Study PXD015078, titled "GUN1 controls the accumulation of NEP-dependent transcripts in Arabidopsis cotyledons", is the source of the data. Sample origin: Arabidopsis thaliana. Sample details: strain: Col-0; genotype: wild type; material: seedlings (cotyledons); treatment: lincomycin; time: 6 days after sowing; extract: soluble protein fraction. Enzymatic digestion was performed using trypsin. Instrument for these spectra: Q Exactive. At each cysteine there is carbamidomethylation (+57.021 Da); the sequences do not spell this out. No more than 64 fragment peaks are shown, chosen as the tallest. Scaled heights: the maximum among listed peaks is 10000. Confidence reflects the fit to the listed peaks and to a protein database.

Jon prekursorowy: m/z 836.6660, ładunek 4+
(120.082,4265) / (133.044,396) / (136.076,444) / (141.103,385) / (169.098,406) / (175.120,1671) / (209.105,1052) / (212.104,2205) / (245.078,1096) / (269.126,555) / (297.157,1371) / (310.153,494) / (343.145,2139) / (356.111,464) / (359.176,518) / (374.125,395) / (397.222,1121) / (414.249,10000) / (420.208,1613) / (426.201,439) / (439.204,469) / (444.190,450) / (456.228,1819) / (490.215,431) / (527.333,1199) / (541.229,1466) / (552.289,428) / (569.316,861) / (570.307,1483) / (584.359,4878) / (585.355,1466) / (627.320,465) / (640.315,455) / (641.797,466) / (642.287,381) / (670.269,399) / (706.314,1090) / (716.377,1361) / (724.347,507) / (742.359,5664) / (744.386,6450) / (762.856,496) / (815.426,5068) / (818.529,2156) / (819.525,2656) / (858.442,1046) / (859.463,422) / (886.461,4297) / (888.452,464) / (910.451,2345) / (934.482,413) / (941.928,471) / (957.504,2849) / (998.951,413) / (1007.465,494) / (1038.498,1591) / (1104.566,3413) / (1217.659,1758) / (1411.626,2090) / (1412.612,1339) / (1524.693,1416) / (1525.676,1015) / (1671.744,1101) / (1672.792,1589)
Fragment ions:
175.12,y1
414.25,y4
527.33,y5
584.36,y6
744.39,y7
815.43,y8
886.46,y9
957.50,y10
1104.57,y11
1217.66,y12
209.11,b2
310.15,b3
570.31,b5
627.32,b6
742.36,b7
420.21,b8^2
910.45,b9
1038.50,b10
641.80,b12^2
1411.63,b13
706.31,b13^2
1524.69,b14
762.86,b14^2
941.93,b17^2
1007.47,b18^2
397.22,y4-NH3
439.20,b4-H2O
552.29,b5-H2O
724.35,b7-H2O
998.95,b18-NH3^2
141.10,int. PA-CO
169.10,int. PA
212.10,int. PN
245.08,int. ED
297.16,int. PAQ
343.15,int. PNM
359.18,int. FPN
426.20,int. PAQE
456.23,int. PNML
490.22,int. FPNM
541.23,int. PAQED
569.32,int. PNMLL
670.27,int. PAQEDE
120.08,immonium F
133.04,immonium C(cam)
Ranked matches:
1. AHTFLGDPAQEDEIFPNMLLFAAACGIPAAR (high)
Modified residues: only the fixed ones | Elemental formula: C150H227N39O44S2 | Monoisotopic mass: 3342.6166 Da | Intensity explained: 82% | Bond coverage: 23 of 30